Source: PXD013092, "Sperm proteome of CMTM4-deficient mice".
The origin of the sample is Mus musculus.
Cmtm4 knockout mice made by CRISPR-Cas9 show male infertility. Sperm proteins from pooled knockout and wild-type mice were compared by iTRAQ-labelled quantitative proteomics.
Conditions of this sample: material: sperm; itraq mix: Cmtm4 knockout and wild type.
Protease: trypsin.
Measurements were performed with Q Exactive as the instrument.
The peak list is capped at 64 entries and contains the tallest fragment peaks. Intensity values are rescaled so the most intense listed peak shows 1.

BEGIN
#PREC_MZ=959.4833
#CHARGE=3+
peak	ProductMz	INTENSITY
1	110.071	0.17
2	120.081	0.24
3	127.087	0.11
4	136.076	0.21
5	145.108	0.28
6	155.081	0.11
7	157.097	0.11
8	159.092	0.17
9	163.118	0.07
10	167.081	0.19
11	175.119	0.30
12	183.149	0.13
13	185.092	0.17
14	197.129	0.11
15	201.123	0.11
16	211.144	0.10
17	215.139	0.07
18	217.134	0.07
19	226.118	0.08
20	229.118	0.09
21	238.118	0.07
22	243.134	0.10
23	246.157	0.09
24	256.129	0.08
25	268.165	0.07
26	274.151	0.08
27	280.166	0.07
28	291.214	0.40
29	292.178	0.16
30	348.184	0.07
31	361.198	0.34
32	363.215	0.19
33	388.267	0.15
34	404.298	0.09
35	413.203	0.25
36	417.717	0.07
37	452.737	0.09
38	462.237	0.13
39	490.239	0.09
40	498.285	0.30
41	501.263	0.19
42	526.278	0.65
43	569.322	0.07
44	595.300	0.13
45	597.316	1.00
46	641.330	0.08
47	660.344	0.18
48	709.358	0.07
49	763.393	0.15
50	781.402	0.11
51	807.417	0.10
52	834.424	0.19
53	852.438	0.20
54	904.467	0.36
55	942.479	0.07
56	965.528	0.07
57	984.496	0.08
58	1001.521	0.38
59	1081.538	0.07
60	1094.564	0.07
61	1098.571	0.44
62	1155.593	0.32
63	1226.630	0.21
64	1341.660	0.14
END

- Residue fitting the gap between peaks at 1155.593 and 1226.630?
  Difference 71.037, in line with alanine (A) (residue mass 71.037).

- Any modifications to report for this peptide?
  Yes, list an iTRAQ 4-plex tag on the N-terminus.

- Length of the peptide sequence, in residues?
  Length: 26 residues.

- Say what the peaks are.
  120.081 (imm. F), 127.087 (int. GP-CO), 136.076 (imm. Y), 145.108 (whole tag), 155.081 (int. GP), 157.097 (int. PS-CO), 159.092 (imm. W), 167.081 (int. PS-H2O), 175.119 (y1), 185.092 (int. PS), 201.123 (int. SL), 215.139 (int. LE-CO), 226.118 (int. AGP), 229.118 (int. LD), 238.118 (int. APS-H2O), 243.134 (int. LE), 256.129 (int. APS), 292.178 (b1), 361.198 (y2), 363.215 (b2), 413.203 (int. PSLD), 452.737 (y7++), 490.239 (y3), 498.285 (a3), 501.263 (y8++), 526.278 (b3), 569.322 (a4), 597.316 (b4), 641.330 (int. PPFGLE), 660.344 (y5), 763.393 (b6-H2O), 781.402 (b6), 807.417 (y6), 834.424 (b7-H2O), 852.438 (b7), 904.467 (y7), 965.528 (b8), 984.496 (y8-NH3), 1001.521 (y8), 1081.538 (y9-NH3), 1094.564 (b9), 1098.571 (y9), 1155.593 (y10), 1226.630 (y11), 1341.660 (y12)

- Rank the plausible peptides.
  [+144.1021]-FAYAPSALEGSPSLDAGPPPFGLEWR, very strong, 99%

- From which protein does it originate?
  Tapasin (Tapbp, Q9R233), residues 185 to 210.

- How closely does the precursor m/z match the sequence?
  The m/z calculates to 959.4840, so the error is -0.8 ppm.

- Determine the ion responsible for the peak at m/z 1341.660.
  It is y12 at m/z 1341.660: the last 12 residues (DAGPPPFGLEWR), charge 1+.